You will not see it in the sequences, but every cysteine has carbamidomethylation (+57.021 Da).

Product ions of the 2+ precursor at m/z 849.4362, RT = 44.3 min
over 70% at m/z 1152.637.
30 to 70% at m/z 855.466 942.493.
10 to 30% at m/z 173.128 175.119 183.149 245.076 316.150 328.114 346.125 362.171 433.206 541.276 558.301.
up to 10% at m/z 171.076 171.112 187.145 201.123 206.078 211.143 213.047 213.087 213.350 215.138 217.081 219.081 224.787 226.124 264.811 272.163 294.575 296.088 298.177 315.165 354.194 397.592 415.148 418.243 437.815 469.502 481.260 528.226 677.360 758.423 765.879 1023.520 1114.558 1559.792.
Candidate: SIDETPISPSLPNTAR
Match confidence: 0.99
Alternative assignments: none close
PTMs: none; Precursor mass error: -3.1 ppm; Backbone bonds with an ion: 7 of 15; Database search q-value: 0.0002; Source protein: MKL/myocardin-like protein 2 (MMYC01_208417, A0A175VSX1); Taxon: Madurella mycetomatis; Neutral mass: 1696.858 Da; Stretches of unproven order: S1-I2, E4-T5, P6-I7, P9-L11, P12-A15
Explained peaks: a2 173.128 | y1 175.119 | int(PI-CO) 183.149 | b2 201.123 | int(PI) 211.143 | int(DE-CO) 217.081 | int(DE) 245.076 | int(PIS) 298.177 | b3 316.150 | int(DET-H2O) 328.114 | int(DET) 346.125 | b5-H2O 528.226 | y5-NH3 541.276 | y5 558.301 | y8 855.466 | y9 942.493 | y11 1152.637

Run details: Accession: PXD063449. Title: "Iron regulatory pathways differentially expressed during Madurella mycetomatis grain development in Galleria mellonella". Organism(s): Madurella mycetomatis. Sample details: strain: MM55; material: mycelia; treatment: iron limitation; time: 7 days; medium: iron-deplete yeast nitrogen base with glucose and glutamine, pH 6.5; extract: SDS lysate, FASP tryptic digest. enzyme=trypsin. How were the spectra acquired? On Q Exactive, using HCD.